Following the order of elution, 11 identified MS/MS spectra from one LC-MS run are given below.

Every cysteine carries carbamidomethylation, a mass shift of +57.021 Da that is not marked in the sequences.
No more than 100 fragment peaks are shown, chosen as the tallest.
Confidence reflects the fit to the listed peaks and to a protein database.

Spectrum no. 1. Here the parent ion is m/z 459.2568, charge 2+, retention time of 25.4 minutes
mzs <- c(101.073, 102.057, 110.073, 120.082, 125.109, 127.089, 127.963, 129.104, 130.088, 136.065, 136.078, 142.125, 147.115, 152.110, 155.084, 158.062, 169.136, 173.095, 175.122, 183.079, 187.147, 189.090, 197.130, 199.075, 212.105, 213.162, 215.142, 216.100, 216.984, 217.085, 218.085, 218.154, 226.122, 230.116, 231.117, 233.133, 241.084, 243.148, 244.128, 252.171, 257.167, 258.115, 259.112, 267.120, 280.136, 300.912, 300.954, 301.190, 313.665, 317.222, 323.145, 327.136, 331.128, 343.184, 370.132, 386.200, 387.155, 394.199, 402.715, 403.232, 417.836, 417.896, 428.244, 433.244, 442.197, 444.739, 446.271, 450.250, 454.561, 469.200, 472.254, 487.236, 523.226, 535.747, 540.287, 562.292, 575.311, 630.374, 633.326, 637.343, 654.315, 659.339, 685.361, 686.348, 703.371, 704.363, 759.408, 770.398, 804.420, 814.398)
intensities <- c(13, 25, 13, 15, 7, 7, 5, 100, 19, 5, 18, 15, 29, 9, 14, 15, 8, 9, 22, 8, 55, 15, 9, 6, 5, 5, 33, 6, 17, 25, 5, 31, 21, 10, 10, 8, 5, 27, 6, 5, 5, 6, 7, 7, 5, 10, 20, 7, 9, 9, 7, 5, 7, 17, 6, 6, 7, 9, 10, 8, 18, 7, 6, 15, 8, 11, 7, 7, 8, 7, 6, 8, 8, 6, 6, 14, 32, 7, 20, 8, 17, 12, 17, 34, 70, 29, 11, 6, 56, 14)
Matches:
  LTQEEVAK [confident, 99%]
Mods: none
Molecular formula: C39H68N10O15
Mass error: +13.6 ppm
Share of listed intensity explained: 45%
Backbone bonds with an ion: 7 of 7
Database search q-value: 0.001
Interpreted peaks: 147.115 y1 | 218.154 y2 | 317.222 y3 | 446.271 y4 | 575.311 y5 | 703.371 y6 | 804.420 y7 | 402.715 y7^2+ | 215.142 b2 | 129.104 y1-H2O | 130.088 y1-NH3 | 685.361 y6-H2O | 686.348 y6-NH3 | 343.184 y6-H2O^2+ | 394.199 y7-NH3^2+ | 197.130 b2-H2O | 187.147 a2 | 450.250 precursor-H2O^2+ | 387.155 QEE internal | 101.073 imm Q | 102.057 imm E
Probably co-isolated: EADDKIAAESQAK (3+, m/z 459.24): 433.244 y4 | 562.292 y5 | 633.326 y6 | 704.363 y7

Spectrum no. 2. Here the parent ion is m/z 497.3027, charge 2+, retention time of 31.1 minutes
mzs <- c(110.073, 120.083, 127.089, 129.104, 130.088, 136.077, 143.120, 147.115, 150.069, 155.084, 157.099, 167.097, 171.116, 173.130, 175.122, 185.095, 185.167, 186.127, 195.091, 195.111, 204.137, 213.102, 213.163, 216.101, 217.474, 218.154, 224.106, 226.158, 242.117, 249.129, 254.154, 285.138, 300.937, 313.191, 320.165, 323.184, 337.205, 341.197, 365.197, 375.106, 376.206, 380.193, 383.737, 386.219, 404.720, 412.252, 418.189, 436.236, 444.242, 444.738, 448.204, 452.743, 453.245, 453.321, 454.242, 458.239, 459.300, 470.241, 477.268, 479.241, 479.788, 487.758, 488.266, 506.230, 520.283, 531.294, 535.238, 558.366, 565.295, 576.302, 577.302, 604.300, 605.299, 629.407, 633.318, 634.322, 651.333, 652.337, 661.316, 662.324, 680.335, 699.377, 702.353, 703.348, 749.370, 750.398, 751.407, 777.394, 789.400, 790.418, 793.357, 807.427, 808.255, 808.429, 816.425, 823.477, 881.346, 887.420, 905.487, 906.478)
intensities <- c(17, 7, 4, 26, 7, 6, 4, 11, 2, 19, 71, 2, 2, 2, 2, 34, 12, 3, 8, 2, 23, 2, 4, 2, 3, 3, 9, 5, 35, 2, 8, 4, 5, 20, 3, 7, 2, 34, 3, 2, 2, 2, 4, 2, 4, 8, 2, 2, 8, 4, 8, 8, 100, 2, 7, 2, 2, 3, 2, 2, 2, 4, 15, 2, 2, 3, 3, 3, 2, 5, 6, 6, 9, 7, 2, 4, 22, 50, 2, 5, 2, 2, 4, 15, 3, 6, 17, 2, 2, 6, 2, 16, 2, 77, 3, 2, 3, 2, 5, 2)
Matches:
  GLGHAVLQAK [probable, 90%]
Mods: none
Molecular formula: C44H76N14O12
Mass error: +14.2 ppm
Share of listed intensity explained: 11%
Backbone bonds with an ion: 7 of 9
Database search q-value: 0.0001
Interpreted peaks: 147.115 y1 | 218.154 y2 | 459.300 y4 | 558.366 y5 | 629.407 y6 | 383.737 y7^2+ | 823.477 y8 | 412.252 y8^2+ | 171.116 b2 | 365.197 b4 | 436.236 b5 | 129.104 y1-H2O | 130.088 y1-NH3 | 143.120 a2 | 337.205 a4 | 110.073 imm H
Probably co-isolated: SPGVYFHGK (2+, m/z 496.26): 185.095 b2 | 204.137 y2 | 242.117 b3 | 341.197 y3 | 488.266 y4 | 651.333 y5 | 750.398 y6 | 807.427 y7

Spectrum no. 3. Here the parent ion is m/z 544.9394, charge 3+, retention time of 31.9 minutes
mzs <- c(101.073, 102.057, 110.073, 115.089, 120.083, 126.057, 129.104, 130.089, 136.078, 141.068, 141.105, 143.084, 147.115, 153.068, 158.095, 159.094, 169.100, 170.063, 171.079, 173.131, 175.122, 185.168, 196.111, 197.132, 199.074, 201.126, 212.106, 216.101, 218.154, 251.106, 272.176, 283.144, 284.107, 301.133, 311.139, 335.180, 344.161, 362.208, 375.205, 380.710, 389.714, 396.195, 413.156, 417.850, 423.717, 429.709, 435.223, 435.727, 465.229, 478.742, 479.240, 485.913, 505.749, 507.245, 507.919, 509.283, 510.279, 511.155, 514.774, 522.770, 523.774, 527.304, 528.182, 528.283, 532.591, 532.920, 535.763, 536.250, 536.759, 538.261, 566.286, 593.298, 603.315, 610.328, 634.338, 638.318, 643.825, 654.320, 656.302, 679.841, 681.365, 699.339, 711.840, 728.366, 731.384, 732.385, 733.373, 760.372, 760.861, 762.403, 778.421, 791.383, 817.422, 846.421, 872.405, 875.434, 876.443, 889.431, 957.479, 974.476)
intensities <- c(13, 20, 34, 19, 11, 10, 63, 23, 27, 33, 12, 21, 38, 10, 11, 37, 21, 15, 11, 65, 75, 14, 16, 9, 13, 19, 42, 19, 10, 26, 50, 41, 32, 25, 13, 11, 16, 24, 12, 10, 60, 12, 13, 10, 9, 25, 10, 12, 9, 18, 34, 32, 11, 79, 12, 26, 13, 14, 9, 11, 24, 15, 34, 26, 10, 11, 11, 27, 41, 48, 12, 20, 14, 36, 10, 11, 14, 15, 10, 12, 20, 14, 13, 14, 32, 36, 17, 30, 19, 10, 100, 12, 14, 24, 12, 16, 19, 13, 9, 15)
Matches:
  LPM[Oxidation]AHIYHENTYK [probable, 90%]
Mods: oxidation on M3
Molecular formula: C74H109N19O21S
Mass error: +12.1 ppm
Share of listed intensity explained: 19%
Backbone bonds with an ion: 7 of 12
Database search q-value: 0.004
Species: Carnobacterium maltaromaticum
Interpreted peaks: 147.115 y1 | 654.320 y5 | 791.383 y6 | 396.195 y6^2+ | 638.318 y10^2+ | 711.840 y11^2+ | 760.372 y12^2+ | 507.245 y12^3+ | 566.286 b5 | 129.104 y1-H2O | 130.089 y1-NH3 | 679.841 y11-CH4SO^2+ | 728.366 y12-CH4SO^2+ | 102.057 imm E | 110.073 imm H | 136.078 imm Y

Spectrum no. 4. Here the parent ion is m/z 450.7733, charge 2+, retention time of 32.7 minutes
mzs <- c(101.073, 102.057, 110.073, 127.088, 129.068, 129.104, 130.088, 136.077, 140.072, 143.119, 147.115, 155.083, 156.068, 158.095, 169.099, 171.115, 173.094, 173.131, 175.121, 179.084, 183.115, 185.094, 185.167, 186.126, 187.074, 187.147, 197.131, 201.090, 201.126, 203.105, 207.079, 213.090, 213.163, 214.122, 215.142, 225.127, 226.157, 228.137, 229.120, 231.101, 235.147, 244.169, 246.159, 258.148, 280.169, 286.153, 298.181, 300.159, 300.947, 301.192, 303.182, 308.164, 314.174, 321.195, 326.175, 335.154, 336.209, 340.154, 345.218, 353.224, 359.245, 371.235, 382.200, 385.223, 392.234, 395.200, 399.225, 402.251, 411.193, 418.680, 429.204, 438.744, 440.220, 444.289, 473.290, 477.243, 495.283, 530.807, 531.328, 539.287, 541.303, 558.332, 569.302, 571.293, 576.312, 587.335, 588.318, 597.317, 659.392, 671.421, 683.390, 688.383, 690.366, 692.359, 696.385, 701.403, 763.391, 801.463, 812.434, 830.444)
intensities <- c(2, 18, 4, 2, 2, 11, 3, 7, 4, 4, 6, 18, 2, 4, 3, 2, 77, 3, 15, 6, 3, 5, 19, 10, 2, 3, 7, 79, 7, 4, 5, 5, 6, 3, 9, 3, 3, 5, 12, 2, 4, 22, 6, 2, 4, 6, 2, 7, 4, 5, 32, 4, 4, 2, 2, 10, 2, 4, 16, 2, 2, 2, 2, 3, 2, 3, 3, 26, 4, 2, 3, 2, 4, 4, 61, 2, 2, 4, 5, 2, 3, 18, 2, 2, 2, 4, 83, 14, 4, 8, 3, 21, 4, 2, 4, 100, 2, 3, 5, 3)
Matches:
  VLTNNLAR [confident, 99%]
Mods: none
Molecular formula: C38H69N13O12
Mass error: +14.6 ppm
Share of listed intensity explained: 15%
Backbone bonds with an ion: 7 of 7
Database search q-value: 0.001
Species: Carnobacterium maltaromaticum
Interpreted peaks: 175.121 y1 | 246.159 y2 | 359.245 y3 | 473.290 y4 | 587.335 y5 | 688.383 y6 | 801.463 y7 | 213.163 b2 | 158.095 y1-NH3 | 392.234 y7-H2O^2+ | 185.167 a2

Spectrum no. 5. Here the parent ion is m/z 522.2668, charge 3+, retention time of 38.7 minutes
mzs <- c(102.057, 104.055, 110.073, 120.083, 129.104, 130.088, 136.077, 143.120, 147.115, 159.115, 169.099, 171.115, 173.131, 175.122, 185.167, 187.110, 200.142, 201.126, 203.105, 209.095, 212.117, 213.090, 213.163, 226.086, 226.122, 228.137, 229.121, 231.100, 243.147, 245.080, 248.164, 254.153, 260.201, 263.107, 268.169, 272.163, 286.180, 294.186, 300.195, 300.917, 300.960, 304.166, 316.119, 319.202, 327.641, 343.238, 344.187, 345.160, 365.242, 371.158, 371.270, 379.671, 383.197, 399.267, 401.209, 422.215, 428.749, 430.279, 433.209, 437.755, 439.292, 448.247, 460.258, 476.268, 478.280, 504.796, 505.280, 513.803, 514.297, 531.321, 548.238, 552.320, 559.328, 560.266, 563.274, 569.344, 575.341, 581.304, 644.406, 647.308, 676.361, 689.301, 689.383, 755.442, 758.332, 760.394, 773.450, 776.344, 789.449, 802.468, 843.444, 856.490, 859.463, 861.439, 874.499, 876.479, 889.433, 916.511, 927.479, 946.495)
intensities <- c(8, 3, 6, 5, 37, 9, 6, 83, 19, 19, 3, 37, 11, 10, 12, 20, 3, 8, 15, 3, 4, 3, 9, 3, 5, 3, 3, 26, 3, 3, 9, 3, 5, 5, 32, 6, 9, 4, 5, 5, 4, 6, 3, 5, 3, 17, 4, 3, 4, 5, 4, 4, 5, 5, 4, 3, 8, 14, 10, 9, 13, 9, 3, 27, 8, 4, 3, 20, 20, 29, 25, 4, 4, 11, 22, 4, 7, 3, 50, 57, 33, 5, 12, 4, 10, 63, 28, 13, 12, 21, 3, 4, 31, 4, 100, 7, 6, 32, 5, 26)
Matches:
  MRGTNESLLDEATK [probable, 90%]
Mods: none
Molecular formula: C63H109N19O25S
Mass error: +14.2 ppm
Share of listed intensity explained: 17%
Backbone bonds with an ion: 9 of 13
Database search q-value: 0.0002
Species: Carnobacterium maltaromaticum
Interpreted peaks: 147.115 y1 | 248.164 y2 | 319.202 y3 | 448.247 y4 | 563.274 y5 | 676.361 y6 | 789.449 y7 | 876.479 y8 | 560.266 b5 | 345.160 b6^2+ | 776.344 b7 | 889.433 b8 | 129.104 y1-H2O | 130.088 y1-NH3 | 758.332 b7-H2O | 379.671 b7-H2O^2+ | 861.439 a8 | 102.057 imm E | 104.055 imm M
Probably co-isolated: AVTELTSPVK (2+, m/z 522.81): 171.115 b2 | 272.163 b3 | 343.238 y3 | 401.209 b4 | 514.297 b5 | 531.321 y5 | 644.406 y6 | 773.450 y7 | 874.499 y8

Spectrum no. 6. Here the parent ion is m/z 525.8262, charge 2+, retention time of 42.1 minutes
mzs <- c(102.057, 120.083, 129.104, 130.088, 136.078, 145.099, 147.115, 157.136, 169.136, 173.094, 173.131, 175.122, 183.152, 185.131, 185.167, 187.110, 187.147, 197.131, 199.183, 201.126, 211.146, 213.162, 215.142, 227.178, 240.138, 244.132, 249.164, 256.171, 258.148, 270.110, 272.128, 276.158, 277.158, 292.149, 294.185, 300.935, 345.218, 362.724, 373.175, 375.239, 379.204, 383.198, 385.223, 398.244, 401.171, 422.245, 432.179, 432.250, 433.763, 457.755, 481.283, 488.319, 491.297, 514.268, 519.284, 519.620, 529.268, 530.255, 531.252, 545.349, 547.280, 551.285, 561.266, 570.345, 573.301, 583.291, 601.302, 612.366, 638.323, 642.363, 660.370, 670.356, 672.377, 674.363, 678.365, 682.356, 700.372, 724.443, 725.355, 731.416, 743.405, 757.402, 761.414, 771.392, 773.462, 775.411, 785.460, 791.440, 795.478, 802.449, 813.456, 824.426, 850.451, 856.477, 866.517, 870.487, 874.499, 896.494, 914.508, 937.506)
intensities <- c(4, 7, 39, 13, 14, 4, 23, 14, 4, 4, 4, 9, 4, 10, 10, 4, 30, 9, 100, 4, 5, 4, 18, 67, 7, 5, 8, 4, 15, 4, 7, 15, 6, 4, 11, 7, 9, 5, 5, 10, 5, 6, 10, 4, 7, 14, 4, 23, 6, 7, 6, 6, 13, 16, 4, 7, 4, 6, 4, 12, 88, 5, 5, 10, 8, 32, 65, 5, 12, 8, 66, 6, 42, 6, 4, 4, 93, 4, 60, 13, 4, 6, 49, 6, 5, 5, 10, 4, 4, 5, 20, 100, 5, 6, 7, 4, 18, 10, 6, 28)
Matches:
  ALAAHVDILK [probable, 90%]
Mods: none
Molecular formula: C48H83N13O13
Mass error: +13.8 ppm
Share of listed intensity explained: 10%
Backbone bonds with an ion: 7 of 9
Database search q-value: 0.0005
Species: Carnobacterium maltaromaticum
Interpreted peaks: 147.115 y1 | 488.319 y4 | 724.443 y6 | 362.724 y6^2+ | 795.478 y7 | 398.244 y7^2+ | 866.517 y8 | 433.763 y8^2+ | 185.131 b2 | 256.171 b3 | 678.365 b7 | 791.440 b8 | 129.104 y1-H2O | 130.088 y1-NH3 | 157.136 a2
Probably co-isolated: RVEESVLTINGVEK (3+, m/z 524.97): 276.158 y2 | 385.223 b3 | 432.250 y4 | 514.268 b4 | 601.302 b5 | 700.372 b6 | 813.456 b7 | 914.508 b8

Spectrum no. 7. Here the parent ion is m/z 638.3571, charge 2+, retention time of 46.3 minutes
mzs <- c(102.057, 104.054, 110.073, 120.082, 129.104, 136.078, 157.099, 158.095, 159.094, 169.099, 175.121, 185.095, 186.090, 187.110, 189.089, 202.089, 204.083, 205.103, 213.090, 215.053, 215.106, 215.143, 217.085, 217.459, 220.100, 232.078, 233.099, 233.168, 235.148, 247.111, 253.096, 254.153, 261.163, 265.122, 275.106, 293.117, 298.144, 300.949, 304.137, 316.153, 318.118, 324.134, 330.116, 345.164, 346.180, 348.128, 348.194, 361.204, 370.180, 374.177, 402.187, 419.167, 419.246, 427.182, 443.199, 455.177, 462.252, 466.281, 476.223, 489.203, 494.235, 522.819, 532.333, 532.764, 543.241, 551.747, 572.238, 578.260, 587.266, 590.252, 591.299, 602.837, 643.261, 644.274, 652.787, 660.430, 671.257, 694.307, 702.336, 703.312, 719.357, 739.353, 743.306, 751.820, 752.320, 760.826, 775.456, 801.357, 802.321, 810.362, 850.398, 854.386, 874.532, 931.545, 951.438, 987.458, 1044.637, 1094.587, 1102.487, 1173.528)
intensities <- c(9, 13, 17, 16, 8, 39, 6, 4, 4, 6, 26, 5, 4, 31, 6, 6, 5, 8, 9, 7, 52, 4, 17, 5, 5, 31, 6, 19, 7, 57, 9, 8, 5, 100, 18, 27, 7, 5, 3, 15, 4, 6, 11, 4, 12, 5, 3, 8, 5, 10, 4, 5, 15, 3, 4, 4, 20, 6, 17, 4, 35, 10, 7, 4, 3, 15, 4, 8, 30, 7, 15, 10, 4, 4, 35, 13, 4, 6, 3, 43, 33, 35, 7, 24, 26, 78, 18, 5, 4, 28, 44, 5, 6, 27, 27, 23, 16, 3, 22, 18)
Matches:
  ACLGVDKLPFR [probable, 90%]
Mods: only the fixed ones
Molecular formula: C57H94N16O15S
Mass error: +15.0 ppm
Share of listed intensity explained: 15%
Backbone bonds with an ion: 9 of 10
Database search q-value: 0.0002
Species: Carnobacterium maltaromaticum
Interpreted peaks: 175.121 y1 | 419.246 y3 | 532.333 y4 | 660.430 y5 | 775.456 y6 | 874.532 y7 | 931.545 y8 | 466.281 y8^2+ | 1044.637 y9 | 522.819 y9^2+ | 602.837 y10^2+ | 232.078 b2 | 345.164 b3 | 402.187 b4 | 158.095 y1-NH3 | 204.083 a2 | 120.082 imm F
Probably co-isolated: EYVDTMADHMQETWR (3+, m/z 637.95): 293.117 b2 | 361.204 y2 | 462.252 y3 | 591.299 y4 | 719.357 y5 | 850.398 y6 | 987.458 y7 | 1102.487 y8 | 1173.528 y9

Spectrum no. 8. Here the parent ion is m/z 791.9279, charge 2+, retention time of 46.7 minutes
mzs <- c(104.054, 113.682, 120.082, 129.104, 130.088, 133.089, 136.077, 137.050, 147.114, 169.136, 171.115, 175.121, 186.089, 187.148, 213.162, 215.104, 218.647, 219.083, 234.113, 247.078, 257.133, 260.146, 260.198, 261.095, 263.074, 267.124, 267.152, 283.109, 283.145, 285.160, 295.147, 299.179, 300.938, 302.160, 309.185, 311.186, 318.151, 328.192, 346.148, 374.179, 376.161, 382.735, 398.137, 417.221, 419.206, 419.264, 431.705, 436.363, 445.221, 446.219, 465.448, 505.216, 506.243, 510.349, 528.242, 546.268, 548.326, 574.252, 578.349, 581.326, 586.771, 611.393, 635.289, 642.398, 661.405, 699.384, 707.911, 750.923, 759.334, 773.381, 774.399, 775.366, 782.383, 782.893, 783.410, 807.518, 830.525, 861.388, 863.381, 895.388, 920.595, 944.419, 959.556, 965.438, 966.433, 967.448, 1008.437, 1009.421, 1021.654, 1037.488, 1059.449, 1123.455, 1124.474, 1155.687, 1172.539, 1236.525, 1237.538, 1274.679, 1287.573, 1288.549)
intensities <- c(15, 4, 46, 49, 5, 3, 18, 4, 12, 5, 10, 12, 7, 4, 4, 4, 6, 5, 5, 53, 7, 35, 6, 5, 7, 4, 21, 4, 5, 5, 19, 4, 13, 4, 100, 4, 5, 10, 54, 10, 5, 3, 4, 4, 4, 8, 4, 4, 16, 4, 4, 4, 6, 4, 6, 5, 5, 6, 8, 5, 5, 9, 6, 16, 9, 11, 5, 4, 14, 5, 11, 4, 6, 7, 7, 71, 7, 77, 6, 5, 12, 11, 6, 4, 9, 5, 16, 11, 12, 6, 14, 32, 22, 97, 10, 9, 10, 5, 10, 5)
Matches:
  ANGGDM[Oxidation]TLPVTHLLK [probable, 90%]
Mods: oxidation on M6
Molecular formula: C68H115N19O22S
Mass error: +14.4 ppm
Share of listed intensity explained: 18%
Backbone bonds with an ion: 8 of 14
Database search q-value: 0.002
Species: Carnobacterium maltaromaticum
Interpreted peaks: 147.114 y1 | 260.198 y2 | 510.349 y4 | 611.393 y5 | 807.518 y7 | 920.595 y8 | 1021.654 y9 | 699.384 y13^2+ | 186.089 b2 | 129.104 y1-H2O | 130.088 y1-NH3 | 283.109 b4-NH3 | 398.137 b5-NH3 | 783.410 precursor-NH3^2+ | 104.054 imm M
Probably co-isolated: MDVLDM[Oxidation]PEEMAER (2+, m/z 791.34): 175.121 y1 | 247.078 b2 | 346.148 b3 | 506.243 y4 | 635.289 y5 | 861.388 y7 | 1123.455 y9

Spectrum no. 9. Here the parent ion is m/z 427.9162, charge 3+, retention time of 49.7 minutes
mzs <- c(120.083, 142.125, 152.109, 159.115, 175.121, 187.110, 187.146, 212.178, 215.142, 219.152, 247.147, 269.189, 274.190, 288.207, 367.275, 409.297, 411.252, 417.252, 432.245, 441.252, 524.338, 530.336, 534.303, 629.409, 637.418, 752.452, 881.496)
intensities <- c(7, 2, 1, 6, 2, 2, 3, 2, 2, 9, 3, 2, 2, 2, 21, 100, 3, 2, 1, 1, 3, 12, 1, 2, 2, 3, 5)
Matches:
  LTSVEDIIHVR [probable, 90%]
Mods: none
Molecular formula: C56H96N16O18
Mass error: +14.0 ppm
Share of listed intensity explained: 15%
Backbone bonds with an ion: 8 of 10
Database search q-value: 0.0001
Species: Carnobacterium maltaromaticum
Interpreted peaks: 175.121 y1 | 274.190 y2 | 411.252 y3 | 524.338 y4 | 637.418 y5 | 752.452 y6 | 881.496 y7 | 441.252 y7^2+ | 534.303 y9^2+ | 215.142 b2 | 432.245 y7-H2O^2+ | 187.146 a2

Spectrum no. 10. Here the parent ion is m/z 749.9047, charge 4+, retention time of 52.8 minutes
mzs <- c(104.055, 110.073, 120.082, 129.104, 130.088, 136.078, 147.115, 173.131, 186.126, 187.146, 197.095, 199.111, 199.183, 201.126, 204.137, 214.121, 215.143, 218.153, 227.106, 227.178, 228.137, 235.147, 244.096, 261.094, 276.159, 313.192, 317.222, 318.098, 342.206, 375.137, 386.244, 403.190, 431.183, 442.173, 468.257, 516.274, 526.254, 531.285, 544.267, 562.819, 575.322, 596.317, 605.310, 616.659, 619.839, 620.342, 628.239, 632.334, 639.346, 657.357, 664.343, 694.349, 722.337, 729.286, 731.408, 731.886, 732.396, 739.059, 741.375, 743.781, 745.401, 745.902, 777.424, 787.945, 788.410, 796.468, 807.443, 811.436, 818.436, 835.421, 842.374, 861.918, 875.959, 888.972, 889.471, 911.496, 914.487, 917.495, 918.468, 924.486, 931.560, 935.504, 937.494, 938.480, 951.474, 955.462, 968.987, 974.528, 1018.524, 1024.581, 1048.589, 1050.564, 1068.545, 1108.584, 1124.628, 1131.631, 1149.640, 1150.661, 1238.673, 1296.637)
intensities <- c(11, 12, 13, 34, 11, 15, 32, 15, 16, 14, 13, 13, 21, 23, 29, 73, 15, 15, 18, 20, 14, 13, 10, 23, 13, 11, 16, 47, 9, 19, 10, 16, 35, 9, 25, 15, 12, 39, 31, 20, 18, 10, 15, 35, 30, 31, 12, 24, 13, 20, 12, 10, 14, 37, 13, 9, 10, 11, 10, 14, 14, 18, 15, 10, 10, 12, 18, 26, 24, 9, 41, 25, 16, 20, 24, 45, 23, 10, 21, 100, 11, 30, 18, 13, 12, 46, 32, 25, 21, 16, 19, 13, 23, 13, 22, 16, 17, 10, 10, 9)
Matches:
  LGVGEHTIQLTPEGFSDKLGVSVTPSEAK [confident, 99%]
Mods: none
Molecular formula: C132H214N34O45
Mass error: +13.2 ppm
Share of listed intensity explained: 35%
Backbone bonds with an ion: 13 of 28
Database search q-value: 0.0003
Species: Carnobacterium maltaromaticum
Interpreted peaks: 147.115 y1 | 218.153 y2 | 531.285 y5 | 632.334 y6 | 731.408 y7 | 818.436 y8 | 974.528 y10 | 811.436 y16^2+ | 875.959 y17^2+ | 924.486 y18^2+ | 616.659 y18^3+ | 807.443 b8 | 935.504 b9 | 468.257 b9^2+ | 1048.589 b10 | 1149.640 b11 | 575.322 b11^2+ | 129.104 y1-H2O | 130.088 y1-NH3 | 201.126 y2-NH3 | 657.357 y13-NH3^2+ | 1131.631 b11-H2O | 745.401 precursor-H2O^4+ | 214.121 GVG internal | 110.073 imm H | 120.082 imm F

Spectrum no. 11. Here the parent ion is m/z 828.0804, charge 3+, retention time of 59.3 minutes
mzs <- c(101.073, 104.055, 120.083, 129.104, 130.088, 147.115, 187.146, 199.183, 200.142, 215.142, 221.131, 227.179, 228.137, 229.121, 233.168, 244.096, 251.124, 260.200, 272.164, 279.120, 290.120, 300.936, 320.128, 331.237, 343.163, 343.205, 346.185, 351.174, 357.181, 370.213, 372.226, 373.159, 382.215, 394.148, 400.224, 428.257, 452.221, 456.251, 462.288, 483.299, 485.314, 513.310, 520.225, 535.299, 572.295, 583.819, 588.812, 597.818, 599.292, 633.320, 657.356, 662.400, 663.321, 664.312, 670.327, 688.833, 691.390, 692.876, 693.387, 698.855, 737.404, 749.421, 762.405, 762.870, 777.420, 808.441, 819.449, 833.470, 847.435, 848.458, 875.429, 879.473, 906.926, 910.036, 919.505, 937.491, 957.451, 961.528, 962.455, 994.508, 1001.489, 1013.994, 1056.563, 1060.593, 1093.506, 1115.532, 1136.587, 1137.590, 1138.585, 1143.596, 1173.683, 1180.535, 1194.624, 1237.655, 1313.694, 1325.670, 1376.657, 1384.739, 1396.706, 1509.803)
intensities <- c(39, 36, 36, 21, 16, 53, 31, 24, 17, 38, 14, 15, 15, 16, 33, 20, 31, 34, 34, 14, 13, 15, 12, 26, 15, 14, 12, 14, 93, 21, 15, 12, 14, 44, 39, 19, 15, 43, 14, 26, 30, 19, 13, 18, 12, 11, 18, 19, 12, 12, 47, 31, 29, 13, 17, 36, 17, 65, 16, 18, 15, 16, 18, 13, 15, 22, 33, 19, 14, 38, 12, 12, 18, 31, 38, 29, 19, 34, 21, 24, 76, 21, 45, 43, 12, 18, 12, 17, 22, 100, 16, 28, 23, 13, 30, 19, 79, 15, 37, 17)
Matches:
  LDQVITGMTFPVSMSWGNHSFK [confident, 99%]
Mods: none
Molecular formula: C112H168N28O32S2
Mass error: +15.0 ppm
Share of listed intensity explained: 26%
Backbone bonds with an ion: 11 of 21
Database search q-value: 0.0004
Species: Carnobacterium maltaromaticum
Interpreted peaks: 147.115 y1 | 875.429 y7 | 962.455 y8 | 1093.506 y9 | 1180.535 y10 | 1376.657 y12 | 688.833 y12^2+ | 906.926 y16^2+ | 957.451 y17^2+ | 1013.994 y18^2+ | 229.121 b2 | 357.181 b3 | 456.251 b4 | 129.104 y1-H2O | 130.088 y1-NH3 | 428.257 a4 | 272.164 ITG internal | 290.120 TGM internal | 101.073 imm Q | 104.055 imm M | 120.083 imm F

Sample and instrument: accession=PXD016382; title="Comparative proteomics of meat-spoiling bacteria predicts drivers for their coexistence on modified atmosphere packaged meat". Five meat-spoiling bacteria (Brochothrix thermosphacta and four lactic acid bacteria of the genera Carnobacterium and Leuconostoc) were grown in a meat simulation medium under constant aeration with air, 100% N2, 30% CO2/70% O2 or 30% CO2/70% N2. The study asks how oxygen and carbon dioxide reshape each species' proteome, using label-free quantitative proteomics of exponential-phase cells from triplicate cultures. Sample details: material: bacterial cells; medium: meat simulation medium; time: exponential growth phase. Cleavage enzyme: trypsin. Instrument: Q Exactive HF-X, HCD.